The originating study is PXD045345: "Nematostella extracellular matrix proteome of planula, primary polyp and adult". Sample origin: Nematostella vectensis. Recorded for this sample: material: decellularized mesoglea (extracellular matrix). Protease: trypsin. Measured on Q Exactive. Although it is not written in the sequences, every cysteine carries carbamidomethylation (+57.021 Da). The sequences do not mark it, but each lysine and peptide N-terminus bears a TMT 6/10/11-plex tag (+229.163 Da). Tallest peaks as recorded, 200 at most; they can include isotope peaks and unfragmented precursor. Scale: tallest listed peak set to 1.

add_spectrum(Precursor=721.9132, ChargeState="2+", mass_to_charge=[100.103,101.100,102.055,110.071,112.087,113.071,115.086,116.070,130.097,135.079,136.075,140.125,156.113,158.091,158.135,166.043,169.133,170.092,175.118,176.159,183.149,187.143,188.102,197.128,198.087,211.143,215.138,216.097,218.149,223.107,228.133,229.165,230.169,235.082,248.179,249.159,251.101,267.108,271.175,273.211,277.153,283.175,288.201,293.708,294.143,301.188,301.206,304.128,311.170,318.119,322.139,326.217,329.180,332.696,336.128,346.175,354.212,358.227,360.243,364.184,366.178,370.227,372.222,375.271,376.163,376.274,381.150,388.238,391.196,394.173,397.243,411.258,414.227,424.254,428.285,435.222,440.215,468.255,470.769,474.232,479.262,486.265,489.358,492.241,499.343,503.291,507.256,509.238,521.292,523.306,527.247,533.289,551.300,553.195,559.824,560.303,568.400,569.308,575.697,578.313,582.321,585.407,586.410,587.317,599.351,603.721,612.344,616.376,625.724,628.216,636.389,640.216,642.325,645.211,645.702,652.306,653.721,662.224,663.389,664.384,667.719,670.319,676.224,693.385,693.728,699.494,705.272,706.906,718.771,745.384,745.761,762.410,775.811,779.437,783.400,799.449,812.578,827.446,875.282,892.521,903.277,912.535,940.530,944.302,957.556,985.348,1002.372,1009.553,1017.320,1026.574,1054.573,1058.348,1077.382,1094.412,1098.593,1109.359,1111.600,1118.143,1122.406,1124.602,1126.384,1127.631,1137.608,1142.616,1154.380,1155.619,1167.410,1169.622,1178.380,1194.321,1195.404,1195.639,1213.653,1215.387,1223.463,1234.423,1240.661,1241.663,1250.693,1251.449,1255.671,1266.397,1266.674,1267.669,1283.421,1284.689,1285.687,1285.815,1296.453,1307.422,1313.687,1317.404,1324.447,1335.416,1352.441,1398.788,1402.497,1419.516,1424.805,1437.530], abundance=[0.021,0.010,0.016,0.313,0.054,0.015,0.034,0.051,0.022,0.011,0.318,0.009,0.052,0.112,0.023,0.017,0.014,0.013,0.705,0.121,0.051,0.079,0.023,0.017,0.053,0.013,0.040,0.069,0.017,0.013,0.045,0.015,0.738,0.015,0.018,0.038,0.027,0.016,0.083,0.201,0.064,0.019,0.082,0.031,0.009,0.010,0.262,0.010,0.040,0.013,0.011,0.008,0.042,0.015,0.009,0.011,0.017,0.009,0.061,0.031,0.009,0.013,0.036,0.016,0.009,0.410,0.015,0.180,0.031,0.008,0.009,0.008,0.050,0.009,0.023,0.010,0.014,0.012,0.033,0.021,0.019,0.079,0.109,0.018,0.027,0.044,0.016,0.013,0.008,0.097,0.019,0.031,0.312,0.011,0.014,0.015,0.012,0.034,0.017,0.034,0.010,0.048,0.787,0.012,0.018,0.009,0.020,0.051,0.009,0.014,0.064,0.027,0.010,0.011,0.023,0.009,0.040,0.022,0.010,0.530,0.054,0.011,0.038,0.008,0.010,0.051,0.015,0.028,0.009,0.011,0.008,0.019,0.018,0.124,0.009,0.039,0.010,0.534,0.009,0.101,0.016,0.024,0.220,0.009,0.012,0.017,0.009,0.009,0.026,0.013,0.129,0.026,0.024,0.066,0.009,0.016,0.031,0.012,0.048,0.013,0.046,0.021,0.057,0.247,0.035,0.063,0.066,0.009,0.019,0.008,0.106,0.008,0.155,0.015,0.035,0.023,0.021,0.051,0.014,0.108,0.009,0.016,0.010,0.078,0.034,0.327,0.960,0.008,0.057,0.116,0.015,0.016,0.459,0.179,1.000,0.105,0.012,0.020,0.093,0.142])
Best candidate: ASYIYLNTIR
Posterior probability: 0.99
Also possible: none
Modifications: only the fixed ones | Chemical formula: C64[13C]4H108N15[15N]O18 | Precursor mass error: -0.9 ppm | Intensity explained: 41% | Bond coverage: 9 of 9 | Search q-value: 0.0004 | Protein match: Band 7 domain-containing protein (NEMVEDRAFT_v1g231988, A7RM36) | Measured neutral mass: 1441.812 Da
Matched peaks:
- imm. R-NH3, 112.09
- imm. Y, 136.08
- y1-NH3, 158.09
- y1, 175.12
- whole tag, 230.17
- y2-NH3, 271.18
- a1, 273.21
- y2, 288.20
- b1, 301.21
- int LNT-H2O, 311.17
- int LNT, 329.18
- int SYI-H2O, 346.18
- a2, 360.24
- int SYI, 364.18
- b2-H2O, 370.23
- y3-NH3, 372.22
- b2, 388.24
- int YLN, 391.20
- int YIY, 440.22
- y4-NH3, 486.27
- int YLNT, 492.24
- y4, 503.29
- a3, 523.31
- int SYIY, 527.25
- b3-H2O, 533.29
- b3, 551.30
- y5-NH3, 599.35
- y5, 616.38
- a4, 636.39
- b4, 664.38
- y6-NH3, 762.41
- y6, 779.44
- a5, 799.45
- b5, 827.45
- y7, 892.52
- a6, 912.54
- b6, 940.53
- a7, 1026.57
- b7, 1054.57
- y9-H2O, 1124.60
- a8, 1127.63
- b8-H2O, 1137.61
- y9, 1142.62
- b8, 1155.62
- b9-H2O, 1250.69